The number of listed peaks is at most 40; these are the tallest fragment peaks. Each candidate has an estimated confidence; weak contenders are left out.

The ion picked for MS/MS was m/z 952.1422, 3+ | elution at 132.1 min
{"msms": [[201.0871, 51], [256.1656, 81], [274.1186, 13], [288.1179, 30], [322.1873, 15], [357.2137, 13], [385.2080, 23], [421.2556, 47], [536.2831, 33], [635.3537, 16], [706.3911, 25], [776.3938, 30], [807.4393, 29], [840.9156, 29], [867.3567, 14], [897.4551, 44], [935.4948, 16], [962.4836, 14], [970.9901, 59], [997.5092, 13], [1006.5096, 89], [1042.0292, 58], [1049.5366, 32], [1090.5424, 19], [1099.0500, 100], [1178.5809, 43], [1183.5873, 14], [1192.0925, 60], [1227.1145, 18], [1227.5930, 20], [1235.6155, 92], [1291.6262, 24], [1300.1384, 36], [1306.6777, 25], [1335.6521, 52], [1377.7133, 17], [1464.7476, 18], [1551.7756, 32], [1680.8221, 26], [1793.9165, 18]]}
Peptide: ALAESWNAAFLESSAKENQTAVDVFR
Reliability: firm, 99%
Modifications: none
Molecular formula: C126H192N34O42
Monoisotopic mass: 2853.3933 Da
Explained intensity: 96%
Bond coverage: 23 of 25
Source protein: GTP-binding protein Rheb (RHEB, Q15382)
Order not shown by the fragments: A1-L2, F25-R26
Assignments: 201.0871: internal AE, 256.1656: b3, 274.1186: internal SW, 288.1179: internal AES, 322.1873: y2, 357.2137: a4, 385.2080: b4, 421.2556: y3, 536.2831: y4, 635.3537: y5, 706.3911: y6, 776.3938: y14++, 807.4393: y7, 840.9156: y15++, 897.4551: y16++, 935.4948: y8, 962.4836: y17-NH3++, 970.9901: y17++, 997.5092: y18-H2O++, 1006.5096: y18++, 1042.0292: y19++, 1049.5366: y9, 1090.5424: y20-NH3++, 1099.0500: y20++, 1178.5809: y10, 1183.5873: y21-NH3++, 1192.0925: y21++, 1235.6155: y22++, 1291.6262: y23-NH3++, 1300.1384: y23++, 1306.6777: y11, 1335.6521: y24++, 1377.7133: y12, 1464.7476: y13, 1551.7756: y14, 1680.8221: y15, 1793.9165: y16

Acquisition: The study's record names Homo sapiens and Mus musculus. Cleaved with trypsin. Data acquired on Q Exactive.